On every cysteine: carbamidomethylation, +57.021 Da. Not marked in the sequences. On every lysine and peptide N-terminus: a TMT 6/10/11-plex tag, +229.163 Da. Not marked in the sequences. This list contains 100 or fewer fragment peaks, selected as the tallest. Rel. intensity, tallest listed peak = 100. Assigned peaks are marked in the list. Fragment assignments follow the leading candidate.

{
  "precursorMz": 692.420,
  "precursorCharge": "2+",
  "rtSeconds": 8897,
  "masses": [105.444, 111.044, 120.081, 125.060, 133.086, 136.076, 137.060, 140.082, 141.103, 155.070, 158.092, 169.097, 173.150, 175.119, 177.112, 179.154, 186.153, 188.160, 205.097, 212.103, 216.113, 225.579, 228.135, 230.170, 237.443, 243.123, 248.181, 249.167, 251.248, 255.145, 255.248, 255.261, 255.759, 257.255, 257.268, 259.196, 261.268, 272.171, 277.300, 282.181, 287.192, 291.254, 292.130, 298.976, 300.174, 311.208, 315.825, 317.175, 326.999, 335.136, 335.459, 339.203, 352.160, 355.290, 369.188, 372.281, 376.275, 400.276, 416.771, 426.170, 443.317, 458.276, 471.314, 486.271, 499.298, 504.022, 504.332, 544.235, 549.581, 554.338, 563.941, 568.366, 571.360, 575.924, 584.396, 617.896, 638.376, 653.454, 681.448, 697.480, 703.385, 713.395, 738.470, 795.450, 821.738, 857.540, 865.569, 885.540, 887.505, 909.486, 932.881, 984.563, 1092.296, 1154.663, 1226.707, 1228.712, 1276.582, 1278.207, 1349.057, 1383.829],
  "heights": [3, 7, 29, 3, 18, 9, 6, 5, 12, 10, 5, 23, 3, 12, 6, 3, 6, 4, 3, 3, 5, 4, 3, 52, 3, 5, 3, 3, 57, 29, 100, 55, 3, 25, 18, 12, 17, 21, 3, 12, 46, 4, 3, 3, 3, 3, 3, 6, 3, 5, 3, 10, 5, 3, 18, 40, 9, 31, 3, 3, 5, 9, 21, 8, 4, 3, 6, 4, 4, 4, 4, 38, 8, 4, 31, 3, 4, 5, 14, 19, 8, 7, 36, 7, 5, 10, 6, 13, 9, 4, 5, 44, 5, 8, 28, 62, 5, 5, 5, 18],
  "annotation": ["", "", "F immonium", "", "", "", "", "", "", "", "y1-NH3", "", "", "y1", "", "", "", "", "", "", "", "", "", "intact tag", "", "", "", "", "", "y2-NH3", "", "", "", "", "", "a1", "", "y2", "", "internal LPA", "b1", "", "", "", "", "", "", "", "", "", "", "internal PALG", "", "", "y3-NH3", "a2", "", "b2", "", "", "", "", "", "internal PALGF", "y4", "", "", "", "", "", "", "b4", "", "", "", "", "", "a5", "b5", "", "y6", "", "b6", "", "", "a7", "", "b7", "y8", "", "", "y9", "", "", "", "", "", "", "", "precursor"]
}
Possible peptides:
1. GLPALGFLNPR (confident, 99%)
Modifications: only the fixed ones
Monoisotopic mass: 1382.8237 Da
Bond coverage: 9 of 10
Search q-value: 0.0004
Protein match: Tripeptidyl-peptidase 1 (A0A3Q2CT23)
Protein's organism: Cyprinodon variegatus

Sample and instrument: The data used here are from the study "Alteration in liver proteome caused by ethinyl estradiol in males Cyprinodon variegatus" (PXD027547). The sample is from Cyprinodon variegatus. Experimental condition: run type: fraction series; material: liver; sex: male; TMT mix: 5 ethinyl estradiol 100 ng/L pools and 5 solvent control (DMSO) pools; time: 7 days exposure. Protein cleavage by trypsin. Note that the instrument was LTQ Orbitrap Elite.